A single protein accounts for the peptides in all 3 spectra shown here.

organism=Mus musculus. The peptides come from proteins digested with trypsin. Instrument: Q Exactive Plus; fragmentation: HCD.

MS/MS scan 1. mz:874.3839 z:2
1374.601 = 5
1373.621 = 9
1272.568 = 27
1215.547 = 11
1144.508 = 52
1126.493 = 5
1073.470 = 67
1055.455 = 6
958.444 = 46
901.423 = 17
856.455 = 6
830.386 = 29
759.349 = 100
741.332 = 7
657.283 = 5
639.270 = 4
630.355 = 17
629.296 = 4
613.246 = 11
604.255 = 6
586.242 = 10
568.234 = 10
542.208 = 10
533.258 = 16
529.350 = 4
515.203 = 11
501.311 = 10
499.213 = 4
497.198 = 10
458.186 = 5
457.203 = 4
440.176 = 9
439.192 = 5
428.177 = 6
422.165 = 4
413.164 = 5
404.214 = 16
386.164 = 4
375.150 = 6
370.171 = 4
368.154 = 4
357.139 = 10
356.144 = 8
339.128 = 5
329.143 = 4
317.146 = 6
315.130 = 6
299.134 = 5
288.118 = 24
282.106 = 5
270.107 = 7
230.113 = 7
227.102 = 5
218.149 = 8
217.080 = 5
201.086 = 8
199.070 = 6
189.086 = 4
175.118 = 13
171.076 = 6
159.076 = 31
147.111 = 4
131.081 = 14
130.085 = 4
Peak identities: y1 (147.111), y2 (218.149), y4 (404.214), y5 (533.258), y7 (759.349), y8 (830.386), y9 (901.423), y10 (958.444), y11 (1073.470), y12 (1144.508), y13 (1215.547), y14 (1272.568), y15 (1373.621), b2 (159.076), b3 (288.118), b4 (375.150), b7 (604.255), y1-NH3 (130.085), y7-H2O (741.332), y11-H2O (1055.455), y12-H2O (1126.493), b3-H2O (270.107), b4-H2O (357.139), b5-H2O (458.186), b6-H2O (515.203), b7-H2O (586.242), b8-H2O (657.283), a2 (131.081), int. ST-H2O (171.076), int. ST (189.086), int. ES-H2O (199.070), int. AE (201.086), int. ES (217.080), int. PE (227.102), int. TGA (230.113), int. GAAD (315.130), int. STGA (317.146), int. PEE (356.144), int. PEEG (413.164), int. PEEGE (542.208), int. PEEGEA (613.246)
Top candidate: SAESTGAADGAAPEEGEAK - very high, 99%

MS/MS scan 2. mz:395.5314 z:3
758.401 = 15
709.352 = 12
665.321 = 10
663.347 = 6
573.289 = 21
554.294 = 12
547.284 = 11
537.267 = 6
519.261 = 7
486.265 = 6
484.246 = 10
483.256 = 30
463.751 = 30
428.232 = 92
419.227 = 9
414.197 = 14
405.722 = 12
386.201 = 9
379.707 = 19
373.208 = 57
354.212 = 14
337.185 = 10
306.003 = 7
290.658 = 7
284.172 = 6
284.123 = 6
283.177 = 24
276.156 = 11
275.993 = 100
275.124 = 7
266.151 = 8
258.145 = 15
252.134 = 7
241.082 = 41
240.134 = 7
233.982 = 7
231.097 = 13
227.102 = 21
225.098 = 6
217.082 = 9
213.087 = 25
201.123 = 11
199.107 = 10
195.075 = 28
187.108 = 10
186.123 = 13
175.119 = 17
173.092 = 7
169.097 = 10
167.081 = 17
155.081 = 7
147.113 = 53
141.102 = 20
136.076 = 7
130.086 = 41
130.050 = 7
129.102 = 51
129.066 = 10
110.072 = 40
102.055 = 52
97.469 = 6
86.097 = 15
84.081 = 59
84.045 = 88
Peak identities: y1 (147.113), y2 (276.156), y3 (373.208), y3²⁺ (187.108), y5 (573.289), y6 (758.401), y6²⁺ (379.707), y7²⁺ (428.232), y8²⁺ (463.751), y1-H2O (129.102), y1-NH3 (130.086), y2-H2O (258.145), y7-H2O²⁺ (419.227), b2-H2O (241.082), b6-H2O (665.321), a1 (102.055), a2 (231.097), int. APK[+57.0215] (354.212), int. K[+57.0215]AE (386.201), int. EAPK[+57.0215] (483.256), int. PK[+57.0215]AEPE (709.352), imm E-H2O (84.045), imm K-NH3 (84.081)
Top candidate: EEAPK[+57.0215]AEPEK - high, 90%

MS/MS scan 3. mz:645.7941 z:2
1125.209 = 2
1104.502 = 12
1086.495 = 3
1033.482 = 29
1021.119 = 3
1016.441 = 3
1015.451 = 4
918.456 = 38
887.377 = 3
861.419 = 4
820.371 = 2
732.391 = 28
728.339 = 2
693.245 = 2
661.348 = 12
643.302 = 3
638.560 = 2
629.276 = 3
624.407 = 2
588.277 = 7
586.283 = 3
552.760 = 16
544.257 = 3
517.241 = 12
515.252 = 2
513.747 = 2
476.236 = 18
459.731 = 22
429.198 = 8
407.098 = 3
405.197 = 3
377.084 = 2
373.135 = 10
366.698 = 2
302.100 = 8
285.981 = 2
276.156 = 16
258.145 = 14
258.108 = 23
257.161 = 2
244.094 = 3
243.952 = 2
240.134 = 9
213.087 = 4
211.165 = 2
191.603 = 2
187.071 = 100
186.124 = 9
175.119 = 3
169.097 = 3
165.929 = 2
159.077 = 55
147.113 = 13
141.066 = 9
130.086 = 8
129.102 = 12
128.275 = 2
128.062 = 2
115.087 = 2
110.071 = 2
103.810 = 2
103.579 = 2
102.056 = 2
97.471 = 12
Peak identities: y1 (147.113), y2 (276.156), y3 (405.197), y4 (476.236), y5 (661.348), y6 (732.391), y6²⁺ (366.698), y7 (861.419), y8 (918.456), y8²⁺ (459.731), y9 (1033.482), y9²⁺ (517.241), y10 (1104.502), y10²⁺ (552.760), y11²⁺ (588.277), b2 (187.071), b3 (258.108), b4 (373.135), y1-H2O (129.102), y1-NH3 (130.086), y2-H2O (258.145), y9-NH3 (1016.441), y10-H2O (1086.495), y10-NH3²⁺ (544.257), a2 (159.077), int. ADG (244.094), int. AK[+57.0215] (257.161), int. DGE (302.100), imm E (102.056)
Top candidate: DAADGEAK[+57.0215]AEEK - high, 90%

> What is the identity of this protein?
Brain acid soluble protein 1 (Basp1, Q91XV3).

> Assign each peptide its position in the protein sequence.
DAADGEAKAEEK (61-72), EEAPKAEPEK (82-91), SAESTGAADGAAPEEGEAK (128-146).

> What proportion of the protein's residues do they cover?
Covered: 41 of 226 residues = 18%.